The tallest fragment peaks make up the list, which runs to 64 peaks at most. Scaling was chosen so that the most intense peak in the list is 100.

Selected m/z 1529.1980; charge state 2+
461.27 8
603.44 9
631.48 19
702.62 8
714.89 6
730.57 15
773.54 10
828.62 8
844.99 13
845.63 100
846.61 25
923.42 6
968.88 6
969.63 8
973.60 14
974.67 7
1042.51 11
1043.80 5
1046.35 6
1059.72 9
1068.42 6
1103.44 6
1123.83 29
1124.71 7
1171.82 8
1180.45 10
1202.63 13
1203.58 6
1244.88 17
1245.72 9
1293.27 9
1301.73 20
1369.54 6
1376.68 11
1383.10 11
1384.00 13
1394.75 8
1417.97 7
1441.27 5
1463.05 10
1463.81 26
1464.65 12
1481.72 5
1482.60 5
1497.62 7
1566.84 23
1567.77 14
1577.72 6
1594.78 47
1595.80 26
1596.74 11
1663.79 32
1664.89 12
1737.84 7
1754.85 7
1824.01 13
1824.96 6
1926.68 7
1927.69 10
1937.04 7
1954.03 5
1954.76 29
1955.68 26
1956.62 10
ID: (+304.21)-RGIVDQC(+57.02)C(+57.02)TSIC(+57.02)SLYQLENYC(+57.02)N
ID confidence: secure
Calculated mass: 3056.3767 Da
Precursor mass error: +1.6 ppm
Intensity explained: 62%
Bond coverage: 14 of 21
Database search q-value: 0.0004
Measured neutral mass: 3056.381 Da
Residues the ladder does not order: G2-I3, C7-T9, S13-L14, L17-E18, Y20-N22
Marked peaks:
b(1)	461.27
a(3)	603.44
b(3)	631.48
a(4)	702.62
b(4)	730.57
b(5)-NH3	828.62
b(5)	845.63
b(5) iso1	846.61
y(7)-NH3	923.42
b(6)	973.60
b(6) iso1	974.67
b(15)²⁺	1059.72
y(8)	1103.44
b(16)²⁺	1123.83
b(18)²⁺	1244.88
b(19)²⁺	1301.73
b(9)-H2O	1376.68
b(9)	1394.75
b(10)-H2O	1463.81
b(10)	1481.72
b(10) iso1	1482.60
a(11)	1566.84
b(11)-NH3	1577.72
b(11)	1594.78
b(11) iso1	1595.80
y(13)	1663.79
y(13) iso1	1664.89
b(12)-NH3	1737.84
b(12)	1754.85
b(13)-H2O	1824.01
b(14)-H2O	1937.04

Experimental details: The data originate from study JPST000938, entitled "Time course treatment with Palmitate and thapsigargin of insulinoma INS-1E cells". The sample was taken from Rattus rattus. Recorded for this sample: material: INS-1E insulinoma cells; strain: INS-1E. The enzyme used for digestion was trypsin. Recorded with CID fragmentation (instrument: LTQ Orbitrap Velos). Fragment m/z values are accurate only to about 0.5.